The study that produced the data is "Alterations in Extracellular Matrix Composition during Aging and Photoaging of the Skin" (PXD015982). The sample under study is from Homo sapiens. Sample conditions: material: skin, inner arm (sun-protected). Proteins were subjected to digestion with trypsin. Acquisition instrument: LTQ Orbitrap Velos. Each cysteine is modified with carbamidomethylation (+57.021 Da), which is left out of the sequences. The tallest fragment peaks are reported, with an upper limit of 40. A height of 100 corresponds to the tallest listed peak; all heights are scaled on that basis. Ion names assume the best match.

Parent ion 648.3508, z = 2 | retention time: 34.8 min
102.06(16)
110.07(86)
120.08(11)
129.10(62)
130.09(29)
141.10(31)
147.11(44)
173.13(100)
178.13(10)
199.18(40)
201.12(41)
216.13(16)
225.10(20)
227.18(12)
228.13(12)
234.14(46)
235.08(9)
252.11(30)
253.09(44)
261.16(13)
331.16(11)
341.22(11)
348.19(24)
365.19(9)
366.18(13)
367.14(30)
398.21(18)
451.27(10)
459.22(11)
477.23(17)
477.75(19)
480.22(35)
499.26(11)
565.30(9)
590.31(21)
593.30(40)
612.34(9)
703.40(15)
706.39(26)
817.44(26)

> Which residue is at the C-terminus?
K (lysine).

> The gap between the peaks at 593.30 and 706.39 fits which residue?
The gap comes to 113.09. The residue that fits is leucine or isoleucine (L/I), residue mass 113.08.

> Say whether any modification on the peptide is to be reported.
Negative.

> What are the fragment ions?
mz,ion
147.11,y1 +K
234.14,y2 +S
348.19,y3 +N
477.23,y4 +E
590.31,y5 +L
703.40,y6 +L
817.44,y7 +N
477.75,y8²⁺ +H
227.18,b2 +IL
593.30,b5 +DHN
706.39,b6 +L
129.10,y1-H2O
130.09,y1-NH3
216.13,y2-H2O
331.16,y3-NH3
459.22,y4-H2O
199.18,a2
565.30,a5
225.10,internal-DH-CO
228.13,internal-NL
252.11,internal-HN
253.09,internal-DH
341.22,internal-NLL
365.19,internal-HNL
366.18,internal-LDH
367.14,internal-DHN
480.22,internal-LDHN
102.06,immonium E
110.07,immonium H

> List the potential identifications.
ILDHNLLENSK
Confidence: 0.99
Could also be: nothing close

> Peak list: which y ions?
y1, y2, y3, y4, y5, y6, y7 and y8.

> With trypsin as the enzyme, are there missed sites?
Zero missed sites.

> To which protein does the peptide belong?
Lumican (LUM, P51884), residues 96 to 106.

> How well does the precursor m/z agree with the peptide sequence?
Error -0.8 ppm vs. calculated m/z 648.3513.